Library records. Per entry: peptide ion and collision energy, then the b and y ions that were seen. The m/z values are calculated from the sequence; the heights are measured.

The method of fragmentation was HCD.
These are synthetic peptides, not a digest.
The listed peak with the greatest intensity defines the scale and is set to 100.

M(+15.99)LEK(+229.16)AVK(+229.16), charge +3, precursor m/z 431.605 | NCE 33
261.127 17 b2+
374.217 14 b4++
376.276 73 y1+
390.169 10 b3+
409.736 10 b5++
452.323 71 y4++
475.344 33 y2+
516.845 100 y5++
546.381 41 y3+
573.387 35 y6++

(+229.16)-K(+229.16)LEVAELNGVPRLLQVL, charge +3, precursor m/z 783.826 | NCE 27
132.102 3 y1+
231.170 16 y2+
415.281 16 b3++
464.815 22 b4++
500.334 22 b5++
564.855 65 b6++
621.397 65 b7++
678.419 41 b8++
706.929 38 b9++
756.464 100 b10++
838.551 59 y7+
937.619 5 y8+
939.582 5 b13++
994.641 19 y9+
996.125 14 b14++
1060.154 24 b15++
1108.684 24 y10+
1109.688 16 b16++
1221.768 11 y11+
1350.810 3 y12+

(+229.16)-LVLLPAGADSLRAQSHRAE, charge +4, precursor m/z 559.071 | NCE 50
148.060 1 y1+
219.098 1 y2+
343.254 77 b1+
364.178 3 y6++
375.199 4 y3+
442.323 100 b2+
477.747 1 y8++
512.258 4 y4+
534.289 1 y9++
555.407 60 b3+
577.805 9 y10++
599.290 6 y5+
635.318 3 y11++
668.491 10 b4+
670.837 1 y12++
699.348 3 y13++
727.348 4 y6+
734.866 5 y14++
783.393 2 y15++
798.385 10 y7+

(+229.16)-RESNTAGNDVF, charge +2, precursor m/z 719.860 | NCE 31
166.086 2 y1+
265.155 1 y2+
409.222 1 b5++
444.740 2 b6++
473.251 1 b7++
530.273 4 b8++
587.786 100 b9++
637.320 14 b10++
888.474 1 b6+
945.495 1 b7+
1059.538 1 b8+
1174.565 5 b9+

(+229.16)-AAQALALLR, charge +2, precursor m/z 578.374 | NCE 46
175.119 75 y1+
288.203 8 y2+
301.207 27 b1+
372.244 22 b2+
401.287 5 y3+
500.303 59 b3+
571.340 100 b4+
585.408 5 y5+
656.445 15 y6+
684.424 57 b5+
755.461 46 b6+
784.504 5 y7+
855.541 11 y8+
868.545 5 b7+

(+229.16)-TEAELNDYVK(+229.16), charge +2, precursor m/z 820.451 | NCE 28
331.218 22 b1+
376.276 80 y1+
460.260 41 b2+
475.344 27 y2+
531.298 24 b3+
638.407 100 y3+
660.340 42 b4+
753.434 12 y4+
773.424 27 b5+
867.477 26 y5+
887.467 11 b6+
980.561 23 y6+
1002.494 83 b7+
1109.604 12 y7+
1165.557 19 b8+
1180.641 17 y8+
1264.626 22 b9+
1309.684 10 y9+

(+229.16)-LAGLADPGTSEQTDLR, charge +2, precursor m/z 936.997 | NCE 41
175.119 32 y1+
288.203 100 y2+
343.254 39 b1+
403.230 3 y3+
414.291 21 b2+
471.313 33 b3+
504.278 2 y4+
584.397 17 b4+
632.336 7 y5+
655.434 9 b5+
761.379 1 y6+
770.461 30 b6+
848.411 2 y7+
924.535 1 b8+
1006.480 1 y9+
1103.533 34 y10+

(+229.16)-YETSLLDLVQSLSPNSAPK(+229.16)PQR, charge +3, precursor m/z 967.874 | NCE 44
175.119 11 y1+
393.234 15 b1+
400.230 12 y3+
427.774 2 y5++
506.809 2 y7++
522.276 22 b2+
563.830 1 y8++
612.357 3 y9++
623.324 17 b3+
655.873 1 y10++
710.356 50 b4+
757.488 2 y4+
823.440 43 b5+
854.541 11 y5+
925.578 5 y6+
936.524 13 b6+
1012.610 5 y7+
1051.551 100 b7+
1126.653 4 y8+
1164.635 12 b8+
1223.706 19 y9+
1263.703 3 b9+
1310.738 8 y10+
1423.822 3 y11+
1510.854 5 y12+
1638.912 3 y13+
1737.981 1 y14+

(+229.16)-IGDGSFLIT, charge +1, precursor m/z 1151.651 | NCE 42
343.254 37 b1+
400.276 18 b2+
515.303 100 b3+
572.324 29 b4+
659.356 65 b5+
806.425 27 b6+
919.509 5 b7+

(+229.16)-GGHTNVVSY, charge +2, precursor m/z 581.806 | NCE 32
182.081 3 y1+
269.113 7 y2+
291.664 5 b4++
348.685 100 b5++
368.182 1 y3+
398.219 88 b6++
447.753 12 b7++
481.272 8 b3+
491.269 5 b8++
582.320 7 b4+
696.363 10 b5+
795.431 9 b6+
894.500 4 b7+

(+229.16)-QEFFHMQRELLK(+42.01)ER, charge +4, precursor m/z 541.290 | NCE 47
120.081 100 F immonium
175.119 28 y1+
304.162 6 y2+
358.229 42 b1+
445.227 1 b8+++
459.737 3 b5++
461.250 2 y10+++
474.267 10 y3+
487.271 79 b2+
510.273 2 y11+++
525.257 1 b6++
557.322 5 y8++
587.351 12 y4+
622.843 14 y9++
634.340 26 b3+
667.337 1 b8++
691.372 7 y10++
700.435 8 y5+
764.906 2 y11++
781.408 10 b4+
829.478 7 y6+

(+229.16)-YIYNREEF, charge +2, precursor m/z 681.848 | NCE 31
166.086 23 y1+
295.129 6 y2+
393.234 55 b1+
470.266 50 b5++
506.318 68 b2+
534.787 36 b6++
580.273 5 y4+
599.309 100 b7++
669.381 58 b3+
694.315 13 y5+
783.424 37 b4+
857.379 50 y6+
970.463 83 y7+

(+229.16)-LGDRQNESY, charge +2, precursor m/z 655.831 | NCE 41
182.081 47 y1+
269.113 21 y2+
336.206 24 b4++
343.254 29 b1+
400.276 20 b2+
457.256 11 b6++
515.303 100 b3+
521.778 16 b7++
565.294 11 b8++
671.404 29 b4+
796.358 58 y6+
799.462 6 b5+
968.407 26 y8+